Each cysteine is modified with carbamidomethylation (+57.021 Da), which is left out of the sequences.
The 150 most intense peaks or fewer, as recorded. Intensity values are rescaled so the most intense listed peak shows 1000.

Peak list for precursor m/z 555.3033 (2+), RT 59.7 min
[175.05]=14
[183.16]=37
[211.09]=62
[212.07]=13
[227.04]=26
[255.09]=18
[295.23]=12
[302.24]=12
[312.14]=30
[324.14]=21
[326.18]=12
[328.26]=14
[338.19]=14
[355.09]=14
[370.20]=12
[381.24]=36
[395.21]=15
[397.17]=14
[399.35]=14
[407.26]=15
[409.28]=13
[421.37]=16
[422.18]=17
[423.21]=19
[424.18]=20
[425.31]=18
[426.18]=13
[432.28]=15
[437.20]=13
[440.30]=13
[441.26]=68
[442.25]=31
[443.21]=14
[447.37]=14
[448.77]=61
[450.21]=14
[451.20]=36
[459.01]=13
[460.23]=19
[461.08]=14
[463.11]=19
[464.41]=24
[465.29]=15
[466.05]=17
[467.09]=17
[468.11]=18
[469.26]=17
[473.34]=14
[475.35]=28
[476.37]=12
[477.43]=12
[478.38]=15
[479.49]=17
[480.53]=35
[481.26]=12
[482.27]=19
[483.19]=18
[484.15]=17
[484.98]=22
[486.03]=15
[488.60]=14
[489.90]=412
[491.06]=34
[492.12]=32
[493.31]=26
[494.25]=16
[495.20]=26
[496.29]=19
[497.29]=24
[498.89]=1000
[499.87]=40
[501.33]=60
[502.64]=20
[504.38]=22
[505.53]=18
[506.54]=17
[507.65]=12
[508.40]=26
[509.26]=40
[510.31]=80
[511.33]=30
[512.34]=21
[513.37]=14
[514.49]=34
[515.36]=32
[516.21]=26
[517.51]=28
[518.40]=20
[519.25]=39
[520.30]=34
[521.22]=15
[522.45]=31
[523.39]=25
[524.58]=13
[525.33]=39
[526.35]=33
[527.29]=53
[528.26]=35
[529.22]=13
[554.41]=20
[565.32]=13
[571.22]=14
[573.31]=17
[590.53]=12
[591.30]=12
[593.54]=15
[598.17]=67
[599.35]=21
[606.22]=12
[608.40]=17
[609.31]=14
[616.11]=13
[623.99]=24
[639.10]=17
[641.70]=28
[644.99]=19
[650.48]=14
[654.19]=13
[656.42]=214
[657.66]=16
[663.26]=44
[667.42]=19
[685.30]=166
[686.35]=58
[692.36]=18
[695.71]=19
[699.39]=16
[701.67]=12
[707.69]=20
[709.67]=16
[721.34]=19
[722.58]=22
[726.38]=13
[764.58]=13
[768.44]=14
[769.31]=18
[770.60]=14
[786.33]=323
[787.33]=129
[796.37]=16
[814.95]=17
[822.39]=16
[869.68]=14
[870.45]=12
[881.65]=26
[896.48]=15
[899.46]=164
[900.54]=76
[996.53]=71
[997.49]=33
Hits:
1) IPLTSFFER, probability 99%
PTMs: none
Precursor mass error: +0.3 ppm
Matched intensity: 47%
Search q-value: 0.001
Identified fragments: 451.20 y3 | 598.17 y4 | 685.30 y5 | 786.33 y6 | 899.46 y7 | 996.53 y8 | 498.89 y8++ | 211.09 b2 | 324.14 b3 | 489.90 y8-H2O++ | 183.16 a2 | 599.35 y4 isotope | 686.35 y5 isotope | 787.33 y6 isotope | 900.54 y7 isotope | 997.49 y8 isotope

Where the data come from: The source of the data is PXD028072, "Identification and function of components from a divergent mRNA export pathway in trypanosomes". This sample is of Trypanosoma cruzi Dm28c origin. Experimental condition: strain: Dm28c; genotype: wild type. Proteins were subjected to digestion with trypsin. Instrument = LTQ Orbitrap XL ETD. Fragments were measured at unit resolution, so match them within 0.5 m/z.